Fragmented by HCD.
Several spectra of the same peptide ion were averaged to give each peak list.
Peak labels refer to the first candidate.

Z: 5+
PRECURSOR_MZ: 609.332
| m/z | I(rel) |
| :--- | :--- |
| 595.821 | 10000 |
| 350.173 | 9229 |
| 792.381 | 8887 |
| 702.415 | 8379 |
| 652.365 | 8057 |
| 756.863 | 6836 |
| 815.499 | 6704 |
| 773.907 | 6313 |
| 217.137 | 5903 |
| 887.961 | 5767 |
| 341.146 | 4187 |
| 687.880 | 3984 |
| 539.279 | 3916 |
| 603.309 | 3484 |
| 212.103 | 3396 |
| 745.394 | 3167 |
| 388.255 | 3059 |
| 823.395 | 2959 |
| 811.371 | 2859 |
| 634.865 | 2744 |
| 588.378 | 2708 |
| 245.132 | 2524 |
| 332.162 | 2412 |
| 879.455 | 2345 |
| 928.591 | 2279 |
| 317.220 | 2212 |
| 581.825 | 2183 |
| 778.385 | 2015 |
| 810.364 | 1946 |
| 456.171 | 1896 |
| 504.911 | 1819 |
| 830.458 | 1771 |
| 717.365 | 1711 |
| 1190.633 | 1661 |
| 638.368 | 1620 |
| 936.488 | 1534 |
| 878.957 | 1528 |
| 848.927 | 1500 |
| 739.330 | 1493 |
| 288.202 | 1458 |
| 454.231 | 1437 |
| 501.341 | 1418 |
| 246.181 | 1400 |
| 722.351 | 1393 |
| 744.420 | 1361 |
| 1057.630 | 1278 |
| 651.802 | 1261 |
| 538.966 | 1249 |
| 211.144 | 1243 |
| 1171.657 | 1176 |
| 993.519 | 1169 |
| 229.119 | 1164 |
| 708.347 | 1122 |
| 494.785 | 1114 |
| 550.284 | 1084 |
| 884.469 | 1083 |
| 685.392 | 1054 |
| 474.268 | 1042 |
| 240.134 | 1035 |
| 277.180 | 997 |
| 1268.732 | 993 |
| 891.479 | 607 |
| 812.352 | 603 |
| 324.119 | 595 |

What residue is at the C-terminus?
K, that is, lysine.

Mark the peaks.
ion	m/z
internal PN	212.103
internal ML-CO	217.137
internal ID	229.119
internal ML	245.132
y(2)	246.181
y(3)	317.220
internal PNE	341.146
y(4)	388.255
internal PNEL	454.231
internal DPNE	456.171
y(5)	501.341
b(8)++	539.279
y(6)	588.378
b(9)++	595.821
y(12)++	634.865
b(10)++	652.365
y(7)-NH3	685.392
b(11)++	687.880
y(7)	702.415
b(12)++	745.394
b(13)++	773.907
y(8)	815.499
b(14)++	830.458
b(15)-H2O++	878.957
b(15)-NH3++	879.455
b(15)++	887.961
y(9)	928.591
b(16)++	936.488
b(17)++	993.519
y(10)	1057.630
y(11)	1171.657
b(9)	1190.633
y(12)	1268.732

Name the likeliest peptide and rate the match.
KLQQYREMLIADGIDPNELLNSLAAVK
Est. probability: 99%